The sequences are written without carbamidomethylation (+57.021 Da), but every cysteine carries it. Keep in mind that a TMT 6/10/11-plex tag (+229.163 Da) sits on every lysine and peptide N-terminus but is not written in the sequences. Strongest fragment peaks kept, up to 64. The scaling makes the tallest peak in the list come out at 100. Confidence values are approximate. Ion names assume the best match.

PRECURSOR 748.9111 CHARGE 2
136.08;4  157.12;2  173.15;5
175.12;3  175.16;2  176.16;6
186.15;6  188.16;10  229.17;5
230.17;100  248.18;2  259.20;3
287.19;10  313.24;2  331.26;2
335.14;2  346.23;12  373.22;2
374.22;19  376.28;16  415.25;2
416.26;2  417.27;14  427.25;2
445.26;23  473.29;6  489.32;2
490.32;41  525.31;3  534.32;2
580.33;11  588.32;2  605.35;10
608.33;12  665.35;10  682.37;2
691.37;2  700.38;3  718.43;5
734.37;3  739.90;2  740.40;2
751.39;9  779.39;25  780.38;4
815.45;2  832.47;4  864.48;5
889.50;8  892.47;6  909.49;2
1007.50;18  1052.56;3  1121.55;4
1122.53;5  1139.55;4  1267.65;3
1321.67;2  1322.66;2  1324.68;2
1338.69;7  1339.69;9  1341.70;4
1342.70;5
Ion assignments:
230.17 cleaved tag
490.32 y2
779.39 b6
445.26 b3
374.22 b2
1007.50 b8
376.28 y1
417.27 a3
608.33 b4
346.23 a2
580.33 a4
287.19 b1
605.35 y3
665.35 b5
751.39 a6
889.50 y6
892.47 b7
473.29 y2-NH3
864.48 a7
718.43 y4
136.08 imm. Y
1121.55 b9
832.47 y5
259.20 a1
1052.56 y7
335.14 internal YGN
740.40 precursor-NH3 2+
739.90 precursor-H2O 2+
588.32 y3-NH3
815.45 y5-NH3
427.25 b3-H2O
Ranking:
1. GSAYGNIDNK (confidence 99%)
Modifications: only the fixed ones
Molecular formula: C59[13C]8H107N15[15N]2O21
Mass error: +2.7 ppm
Taxon: Mus musculus
Order not shown by the fragments: none

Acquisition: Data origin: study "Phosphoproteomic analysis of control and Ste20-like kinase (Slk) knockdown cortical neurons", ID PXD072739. Species: Mus musculus. Conditions of this sample: material: cultured cortical neurons; time: 14-15 days in vitro; medium: Basal Medium Eagle with B-27, FBS, glucose, L-glutamine; extract: phosphopeptide enrichment; mixed conditions: control vector (channels 126-128C) and Slk knockdown shRNA (channels 129N-131). The peptides come from proteins digested with trypsin. Fragmentation: HCD; instrument: Q Exactive.